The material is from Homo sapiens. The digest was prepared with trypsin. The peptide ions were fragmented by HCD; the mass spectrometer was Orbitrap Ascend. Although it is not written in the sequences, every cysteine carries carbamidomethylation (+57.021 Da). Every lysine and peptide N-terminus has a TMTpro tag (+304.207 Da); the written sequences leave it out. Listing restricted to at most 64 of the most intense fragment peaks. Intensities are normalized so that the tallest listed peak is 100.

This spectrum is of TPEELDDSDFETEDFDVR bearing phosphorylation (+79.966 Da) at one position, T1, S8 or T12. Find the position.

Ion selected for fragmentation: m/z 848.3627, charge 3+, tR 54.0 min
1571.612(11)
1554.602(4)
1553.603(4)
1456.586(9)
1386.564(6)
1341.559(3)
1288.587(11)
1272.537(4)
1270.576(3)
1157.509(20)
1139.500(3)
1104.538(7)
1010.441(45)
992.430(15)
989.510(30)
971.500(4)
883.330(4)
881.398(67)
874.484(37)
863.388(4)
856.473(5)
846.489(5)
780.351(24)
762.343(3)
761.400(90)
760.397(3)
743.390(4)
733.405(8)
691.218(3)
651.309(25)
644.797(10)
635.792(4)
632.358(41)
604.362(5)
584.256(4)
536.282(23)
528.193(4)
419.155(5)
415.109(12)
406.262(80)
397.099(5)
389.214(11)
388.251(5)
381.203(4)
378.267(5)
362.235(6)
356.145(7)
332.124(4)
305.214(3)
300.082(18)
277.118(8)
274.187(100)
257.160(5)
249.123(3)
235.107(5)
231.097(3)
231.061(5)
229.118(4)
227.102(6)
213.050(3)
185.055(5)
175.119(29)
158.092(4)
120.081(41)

The modification is on S8: TPEELDDS[Phospho]DFETEDFDVR. The signal assigned to y7 at 881.398, y8 at 1010.441 and y9 at 1157.509 is compatible with S8 and not with T12. The fragment evidence, b1 at 406.262, b3 at 632.358 and b4 at 761.400, agrees with S8 but not with T1.

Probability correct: 0.99
Labelled peaks:
* 120.081 = imm(F)
* 158.092 = y1-NH3
* 175.119 = y1
* 227.102 = internal PE
* 229.118 = internal LD
* 231.061 = internal DD
* 231.097 = internal ET
* 249.123 = internal FE-CO
* 257.160 = y2-NH3
* 274.187 = y2
* 277.118 = internal FE
* 305.214 = cleaved tag
* 356.145 = internal PEE
* 378.267 = a1
* 389.214 = y3
* 406.262 = b1
* 536.282 = y4
* 584.256 = internal PEELD
* 604.362 = a3
* 632.358 = b3
* 651.309 = y5
* 733.405 = a4
* 743.390 = b4-H2O
* 761.400 = b4
* 762.343 = y6-H2O
* 780.351 = y6
* 846.489 = a5
* 856.473 = b5-H2O
* 863.388 = y7-H2O
* 874.484 = b5
* 881.398 = y7
* 883.330 = y14-NH3^2
* 971.500 = b6-H2O
* 989.510 = b6
* 992.430 = y8-H2O
* 1010.441 = y8
* 1104.538 = b7
* 1139.500 = y9-H2O
* 1157.509 = y9
* 1272.537 = y10
* 1288.587 = b9-H3PO4
* 1341.559 = y11-H3PO4
* 1386.564 = b9
* 1456.586 = y12-H3PO4
* 1571.612 = y13-H3PO4